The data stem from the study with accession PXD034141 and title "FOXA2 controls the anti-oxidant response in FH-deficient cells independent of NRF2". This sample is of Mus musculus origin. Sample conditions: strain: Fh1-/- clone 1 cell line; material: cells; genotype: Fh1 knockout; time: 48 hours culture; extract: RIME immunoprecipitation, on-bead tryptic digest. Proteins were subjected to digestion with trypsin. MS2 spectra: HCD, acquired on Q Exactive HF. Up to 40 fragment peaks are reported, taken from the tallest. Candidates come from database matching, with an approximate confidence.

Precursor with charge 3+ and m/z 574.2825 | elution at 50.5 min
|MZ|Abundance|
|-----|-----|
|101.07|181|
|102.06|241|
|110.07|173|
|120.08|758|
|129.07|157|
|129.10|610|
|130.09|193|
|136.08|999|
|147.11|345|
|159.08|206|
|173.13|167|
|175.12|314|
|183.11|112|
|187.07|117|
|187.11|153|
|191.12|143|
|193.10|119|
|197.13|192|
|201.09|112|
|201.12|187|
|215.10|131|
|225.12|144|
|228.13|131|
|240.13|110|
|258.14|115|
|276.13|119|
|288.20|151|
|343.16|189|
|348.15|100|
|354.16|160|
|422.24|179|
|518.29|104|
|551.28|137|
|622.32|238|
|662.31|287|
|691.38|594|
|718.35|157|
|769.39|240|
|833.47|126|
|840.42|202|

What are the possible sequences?
M(ox)KGQSLGYAFAEFQK, probability 0.99

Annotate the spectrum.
[(101.07, "immonium Q"), (102.06, "immonium E"), (120.08, "immonium F"), (129.10, "y1-H2O"), (130.09, "y1-NH3"), (136.08, "immonium Y"), (147.11, "y1"), (173.13, "internal SL-CO"), (183.11, "internal SL-H2O"), (201.09, "internal AE"), (201.12, "internal SL"), (258.14, "y2-NH3"), (276.13, "b2"), (348.15, "internal FAE"), (422.24, "y3"), (551.28, "y4"), (622.32, "y5"), (718.35, "b7"), (769.39, "y6"), (840.42, "y7")]

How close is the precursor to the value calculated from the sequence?
The calculated m/z equals 574.2836; accordingly, the error equals -2.0 ppm.

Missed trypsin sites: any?
Cleavage did not occur after K2; the total is 1.